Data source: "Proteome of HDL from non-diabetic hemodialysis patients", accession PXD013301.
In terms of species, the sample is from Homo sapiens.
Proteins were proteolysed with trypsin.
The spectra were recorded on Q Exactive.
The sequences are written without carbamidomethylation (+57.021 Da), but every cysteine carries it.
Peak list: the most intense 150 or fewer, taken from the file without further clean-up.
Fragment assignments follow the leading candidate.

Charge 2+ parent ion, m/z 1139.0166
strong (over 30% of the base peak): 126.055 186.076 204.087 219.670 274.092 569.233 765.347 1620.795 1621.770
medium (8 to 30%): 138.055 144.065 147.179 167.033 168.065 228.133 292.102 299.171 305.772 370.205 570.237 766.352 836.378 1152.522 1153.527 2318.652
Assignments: 138.055 HexNAc fragment; 144.065 HexNAc fragment; 168.065 HexNAc-2H2O; 186.076 HexNAc-H2O; 204.087 HexNAc; 228.133 b(2); 274.092 NeuAc-H2O; 292.102 NeuAc; 299.171 b(3); 370.205 b(4); 569.233 y(5); 570.237 y(5) isotope; 765.347 y(7); 766.352 y(7) isotope; 836.378 y(8); 1152.522 y(12); 1153.527 y(12) isotope; 1620.795 Y0
Peptide matches:
1) VQAAVGTSAAPVPSDNH, carrying O-linked sugar of composition HexNAc1Hex1NeuAc1 (+656.228 Da) at an undetermined site (highly likely, 90%)
Neutral mass: 2276.019 Da